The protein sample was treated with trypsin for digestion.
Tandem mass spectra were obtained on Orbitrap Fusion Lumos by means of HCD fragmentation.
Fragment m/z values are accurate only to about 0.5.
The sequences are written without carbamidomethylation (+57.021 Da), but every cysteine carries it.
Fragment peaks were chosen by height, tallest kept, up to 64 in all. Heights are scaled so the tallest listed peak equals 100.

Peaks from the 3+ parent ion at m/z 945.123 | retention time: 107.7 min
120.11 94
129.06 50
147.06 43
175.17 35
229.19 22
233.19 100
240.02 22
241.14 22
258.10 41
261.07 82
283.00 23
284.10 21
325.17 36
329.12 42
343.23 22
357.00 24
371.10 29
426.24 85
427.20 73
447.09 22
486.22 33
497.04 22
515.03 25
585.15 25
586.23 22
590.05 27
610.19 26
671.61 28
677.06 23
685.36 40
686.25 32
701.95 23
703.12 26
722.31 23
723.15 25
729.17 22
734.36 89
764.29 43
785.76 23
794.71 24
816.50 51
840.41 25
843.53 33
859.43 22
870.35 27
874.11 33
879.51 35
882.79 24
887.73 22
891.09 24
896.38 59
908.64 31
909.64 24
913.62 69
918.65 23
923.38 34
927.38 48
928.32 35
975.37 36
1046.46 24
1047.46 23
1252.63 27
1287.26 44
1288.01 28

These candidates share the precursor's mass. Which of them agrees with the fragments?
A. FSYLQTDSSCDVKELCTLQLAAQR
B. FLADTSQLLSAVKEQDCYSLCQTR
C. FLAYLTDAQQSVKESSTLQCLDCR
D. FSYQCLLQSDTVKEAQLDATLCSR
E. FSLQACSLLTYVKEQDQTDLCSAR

FLADTSQLLSAVKEQDCYSLCQTR, listed as B.

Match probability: 99%
Assignments: {"175.17": "y1", "677.06": "y5", "764.29": "y6", "927.38": "y7", "794.71": "y12^2+", "879.51": "y14^2+", "923.38": "y15^2+", "1287.26": "y22^2+", "896.38": "y23^3+", "261.07": "b2", "447.09": "b4", "816.50": "b15^2+", "874.11": "b16^2+", "870.35": "y14-H2O^2+", "859.43": "b8-NH3", "233.19": "a2", "120.11": "imm(F)", "928.32": "y7 M+1"}